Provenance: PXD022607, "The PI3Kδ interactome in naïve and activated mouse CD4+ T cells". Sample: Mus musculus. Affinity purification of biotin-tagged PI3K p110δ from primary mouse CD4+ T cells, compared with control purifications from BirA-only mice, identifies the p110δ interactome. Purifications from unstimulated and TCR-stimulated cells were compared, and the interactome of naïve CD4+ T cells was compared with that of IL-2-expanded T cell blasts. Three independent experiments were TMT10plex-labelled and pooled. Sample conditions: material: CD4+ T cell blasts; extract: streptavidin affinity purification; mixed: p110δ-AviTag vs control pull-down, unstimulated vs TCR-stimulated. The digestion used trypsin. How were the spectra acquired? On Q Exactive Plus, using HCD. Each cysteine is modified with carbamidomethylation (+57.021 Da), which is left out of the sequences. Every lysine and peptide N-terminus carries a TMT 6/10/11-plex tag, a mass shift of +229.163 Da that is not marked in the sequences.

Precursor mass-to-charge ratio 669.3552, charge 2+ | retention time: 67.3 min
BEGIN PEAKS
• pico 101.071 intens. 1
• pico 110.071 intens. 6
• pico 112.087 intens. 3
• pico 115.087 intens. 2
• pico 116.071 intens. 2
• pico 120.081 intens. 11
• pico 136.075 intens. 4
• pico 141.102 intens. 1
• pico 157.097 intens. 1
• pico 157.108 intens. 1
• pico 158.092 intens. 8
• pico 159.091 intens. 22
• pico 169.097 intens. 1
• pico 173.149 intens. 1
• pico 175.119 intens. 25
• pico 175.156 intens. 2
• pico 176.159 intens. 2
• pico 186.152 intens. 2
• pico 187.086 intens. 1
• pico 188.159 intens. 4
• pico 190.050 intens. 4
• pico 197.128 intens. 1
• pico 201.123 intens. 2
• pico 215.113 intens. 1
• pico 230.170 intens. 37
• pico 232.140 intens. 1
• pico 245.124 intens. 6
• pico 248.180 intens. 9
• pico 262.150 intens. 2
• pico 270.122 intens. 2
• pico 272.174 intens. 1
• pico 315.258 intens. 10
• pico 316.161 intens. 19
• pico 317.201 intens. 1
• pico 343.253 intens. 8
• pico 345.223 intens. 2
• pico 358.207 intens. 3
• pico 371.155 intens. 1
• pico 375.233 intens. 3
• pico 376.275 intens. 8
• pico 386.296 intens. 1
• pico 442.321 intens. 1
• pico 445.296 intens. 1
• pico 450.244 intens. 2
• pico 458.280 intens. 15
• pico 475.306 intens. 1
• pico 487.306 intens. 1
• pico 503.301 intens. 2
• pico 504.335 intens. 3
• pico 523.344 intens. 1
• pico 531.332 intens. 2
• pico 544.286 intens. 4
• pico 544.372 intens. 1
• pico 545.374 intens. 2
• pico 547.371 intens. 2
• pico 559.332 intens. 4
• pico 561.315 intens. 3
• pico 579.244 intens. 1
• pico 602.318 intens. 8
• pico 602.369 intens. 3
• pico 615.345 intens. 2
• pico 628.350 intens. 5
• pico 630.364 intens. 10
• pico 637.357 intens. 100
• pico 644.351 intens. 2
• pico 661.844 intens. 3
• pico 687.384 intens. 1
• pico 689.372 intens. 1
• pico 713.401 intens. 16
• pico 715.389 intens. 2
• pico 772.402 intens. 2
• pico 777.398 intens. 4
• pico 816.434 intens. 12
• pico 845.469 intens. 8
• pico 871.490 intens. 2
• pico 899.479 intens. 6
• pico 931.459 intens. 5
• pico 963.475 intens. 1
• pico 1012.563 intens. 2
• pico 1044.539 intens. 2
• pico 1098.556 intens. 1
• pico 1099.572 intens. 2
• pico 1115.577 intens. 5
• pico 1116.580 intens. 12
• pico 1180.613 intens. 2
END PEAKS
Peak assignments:
ion	m/z
immonium R-NH3	112.09
y1-H2O	157.11
y1-NH3	158.09
immonium W	159.09
y1	175.12
tag ion	230.17
y2-NH3	245.12
y2	262.15
a1	315.26
b1	343.25
y3-NH3	358.21
y3	375.23
b2	458.28
a3	531.33
y4-NH3	544.29
b3	559.33
y4	561.32
a4	602.37
b4	630.36
precursor-CH4SO^2	637.36
y5-CH4SO	644.35
b5-CH4SO	713.40
y6-CH4SO	715.39
b5	777.40
y7-CH4SO	816.43
b6-CH4SO	899.48
y8-CH4SO	931.46
b6	963.48
b7-CH4SO	1012.56
Interpretation: LDTAM[Oxidation]WLSR - confident, 99%
Calculated monoisotopic mass: 1336.7012 Da | Precursor mass error: -4.0 ppm | Explained intensity: 65% | Bonds covered: 8 of 8 | Species: Mus musculus